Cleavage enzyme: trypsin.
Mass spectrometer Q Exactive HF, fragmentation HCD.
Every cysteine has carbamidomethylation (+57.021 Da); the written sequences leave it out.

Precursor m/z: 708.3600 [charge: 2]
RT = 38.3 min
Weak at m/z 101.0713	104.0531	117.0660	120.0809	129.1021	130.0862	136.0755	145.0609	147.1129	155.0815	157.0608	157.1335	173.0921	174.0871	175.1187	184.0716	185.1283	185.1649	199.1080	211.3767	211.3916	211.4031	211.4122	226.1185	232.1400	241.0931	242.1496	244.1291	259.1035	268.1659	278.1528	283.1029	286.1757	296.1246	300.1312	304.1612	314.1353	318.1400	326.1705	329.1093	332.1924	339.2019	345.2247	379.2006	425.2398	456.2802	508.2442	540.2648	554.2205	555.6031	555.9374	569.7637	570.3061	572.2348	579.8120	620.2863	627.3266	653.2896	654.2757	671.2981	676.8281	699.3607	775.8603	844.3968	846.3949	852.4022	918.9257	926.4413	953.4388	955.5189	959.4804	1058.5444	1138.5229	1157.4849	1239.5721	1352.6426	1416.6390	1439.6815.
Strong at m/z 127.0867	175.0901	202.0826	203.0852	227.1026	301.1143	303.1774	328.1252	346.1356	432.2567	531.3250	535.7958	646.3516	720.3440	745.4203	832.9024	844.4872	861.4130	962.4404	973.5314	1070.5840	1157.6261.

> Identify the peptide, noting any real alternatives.
* GSNSPEVVDVSLGR, probability 99%

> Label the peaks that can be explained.
117.0660: a2 | 145.0609: b2 | 174.0871: SN-CO internal | 175.1187: y1 | 184.0716: SN-H2O internal | 199.1080: PE-CO internal | 202.0826: SN internal | 227.1026: PE internal | 232.1400: y2 | 241.0931: b3-H2O | 259.1035: b3 | 296.1246: SPE-H2O internal | 314.1353: SPE internal | 318.1400: a4 | 326.1705: PEV internal | 328.1252: b4-H2O | 329.1093: b4-NH3 | 345.2247: y3 | 346.1356: b4 | 425.2398: PEVV internal | 432.2567: y4 | 531.3250: y5 | 535.7958: y10++ | 540.2648: PEVVD internal | 554.2205: b6-H2O | 570.3061: y11-H2O++ | 572.2348: b6 | 627.3266: y12-H2O++ | 646.3516: y6 | 653.2896: b7-H2O | 654.2757: b7-NH3 | 671.2981: b7 | 699.3607: prec-H2O++ | 745.4203: y7 | 844.4872: y8 | 955.5189: y9-H2O | 973.5314: y9 | 1070.5840: y10 | 1157.6261: y11
Likely co-fragmented peptide: AMSDGPQSLTPDRFDETMK (3+), giving 147.1129: y1 | 203.0852: b2 | 278.1528: y2 | 379.2006: y3 | 508.2442: y4 | 926.4413: y7 | 1138.5229: y9 | 1239.5721: y10 | 1352.6426: y11 | 1439.6815: y12